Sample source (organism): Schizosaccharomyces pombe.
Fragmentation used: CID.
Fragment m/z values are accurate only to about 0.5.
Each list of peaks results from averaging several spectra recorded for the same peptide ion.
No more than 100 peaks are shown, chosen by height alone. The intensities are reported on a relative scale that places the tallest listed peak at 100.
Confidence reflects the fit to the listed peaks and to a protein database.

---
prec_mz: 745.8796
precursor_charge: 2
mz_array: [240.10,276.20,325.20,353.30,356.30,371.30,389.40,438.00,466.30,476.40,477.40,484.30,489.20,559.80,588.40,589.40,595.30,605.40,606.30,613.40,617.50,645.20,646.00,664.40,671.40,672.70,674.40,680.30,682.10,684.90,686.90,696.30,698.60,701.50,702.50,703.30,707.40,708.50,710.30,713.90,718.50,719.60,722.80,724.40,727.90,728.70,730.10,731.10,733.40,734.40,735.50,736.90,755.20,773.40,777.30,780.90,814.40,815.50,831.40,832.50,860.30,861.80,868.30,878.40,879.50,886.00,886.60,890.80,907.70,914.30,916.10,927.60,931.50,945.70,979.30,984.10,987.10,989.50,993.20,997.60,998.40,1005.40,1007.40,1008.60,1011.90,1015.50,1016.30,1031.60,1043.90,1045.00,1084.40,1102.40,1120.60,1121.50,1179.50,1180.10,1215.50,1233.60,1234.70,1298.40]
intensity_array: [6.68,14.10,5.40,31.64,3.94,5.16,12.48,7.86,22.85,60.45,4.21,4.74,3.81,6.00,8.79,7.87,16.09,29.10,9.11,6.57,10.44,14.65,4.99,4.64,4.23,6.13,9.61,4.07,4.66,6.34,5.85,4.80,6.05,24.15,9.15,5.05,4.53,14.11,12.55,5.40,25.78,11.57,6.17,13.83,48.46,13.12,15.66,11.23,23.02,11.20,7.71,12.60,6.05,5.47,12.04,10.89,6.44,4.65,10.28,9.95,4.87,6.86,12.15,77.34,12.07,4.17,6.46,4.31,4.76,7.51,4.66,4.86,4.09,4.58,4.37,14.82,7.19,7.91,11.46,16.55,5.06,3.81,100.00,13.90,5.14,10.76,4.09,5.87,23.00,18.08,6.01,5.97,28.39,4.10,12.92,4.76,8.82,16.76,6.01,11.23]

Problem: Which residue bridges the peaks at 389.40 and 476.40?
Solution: Between the peaks lies a gap of 87.00, matching serine (S), for which the residue mass is 87.03.

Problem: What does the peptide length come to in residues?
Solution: The peptide has 12 residues.

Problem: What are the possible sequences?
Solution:
- EQLLEC[Carbamidomethyl]LESLTR: confident, 99%

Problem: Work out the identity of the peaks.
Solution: 240.10 [b(2)-H2O] | 276.20 [y(2)] | 353.30 [b(3)-H2O] | 389.40 [y(3)] | 466.30 [b(4)-H2O] | 476.40 [y(4)] | 477.40 [y(4) iso1] | 484.30 [b(4)] | 588.40 [y(5)-NH3] | 595.30 [b(5)-H2O] | 605.40 [y(5)] | 606.30 [y(5) iso1] | 613.40 [b(5)] | 617.50 [y(10)(2+)] | 701.50 [y(6)-NH3] | 702.50 [y(6)-NH3 iso1] | 718.50 [y(6)] | 719.60 [y(6) iso1] | 736.90 [precursor-H2O(2+)] | 773.40 [b(6)] | 878.40 [y(7)] | 879.50 [y(7) iso1] | 886.60 [b(7)] | 989.50 [y(8)-H2O] | 997.60 [b(8)-H2O] | 1007.40 [y(8)] | 1008.60 [y(8) iso1] | 1015.50 [b(8)] | 1084.40 [b(9)-H2O] | 1120.60 [y(9)] | 1121.50 [y(9) iso1] | 1215.50 [b(10)] | 1233.60 [y(10)] | 1234.70 [y(10) iso1]

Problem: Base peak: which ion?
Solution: The peak at m/z 1007.40 belongs to y(8), i.e. the last 8 residues (ECLESLTR), charge 1+.